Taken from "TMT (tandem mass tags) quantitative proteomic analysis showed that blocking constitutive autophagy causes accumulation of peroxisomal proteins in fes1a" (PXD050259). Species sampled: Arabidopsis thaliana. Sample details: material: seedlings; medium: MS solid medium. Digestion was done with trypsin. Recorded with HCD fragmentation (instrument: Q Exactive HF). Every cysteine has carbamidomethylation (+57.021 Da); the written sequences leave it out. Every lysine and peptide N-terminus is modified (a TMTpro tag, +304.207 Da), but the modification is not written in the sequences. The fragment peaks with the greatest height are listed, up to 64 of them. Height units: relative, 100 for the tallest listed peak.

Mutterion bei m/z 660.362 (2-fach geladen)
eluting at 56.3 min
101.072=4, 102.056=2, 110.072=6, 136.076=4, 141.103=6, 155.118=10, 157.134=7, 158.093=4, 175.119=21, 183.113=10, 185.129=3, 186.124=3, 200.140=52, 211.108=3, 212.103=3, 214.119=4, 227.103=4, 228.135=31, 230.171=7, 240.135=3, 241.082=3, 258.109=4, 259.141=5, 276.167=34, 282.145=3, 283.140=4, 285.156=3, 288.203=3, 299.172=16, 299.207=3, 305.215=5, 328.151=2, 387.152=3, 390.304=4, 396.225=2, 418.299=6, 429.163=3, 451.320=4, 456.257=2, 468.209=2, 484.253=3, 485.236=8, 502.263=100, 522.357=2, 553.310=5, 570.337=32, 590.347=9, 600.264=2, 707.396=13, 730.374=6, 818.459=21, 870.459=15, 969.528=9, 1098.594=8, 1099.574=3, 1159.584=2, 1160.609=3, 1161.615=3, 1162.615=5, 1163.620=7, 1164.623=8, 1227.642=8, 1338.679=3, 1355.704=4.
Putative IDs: {"LGDLDPETR": 0.99}
Modified residues: only the fixed ones | Calculated mass: 1318.7053 Da | Intensity explained: 40% | Backbone bonds with an ion: 5 of 8 | Precursor neutral mass: 1318.709 Da
Identified fragments:
502.263 y4
276.167 y2
818.459 b5
175.119 y1
590.347 b3
485.236 y4-NH3
418.299 b1
730.374 y6
259.141 y2-NH3
305.215 tag ion
158.093 y1-NH3
390.304 a1
484.253 y4-H2O
102.056 imm(E)
600.264 y5-NH3
328.151 int(PET)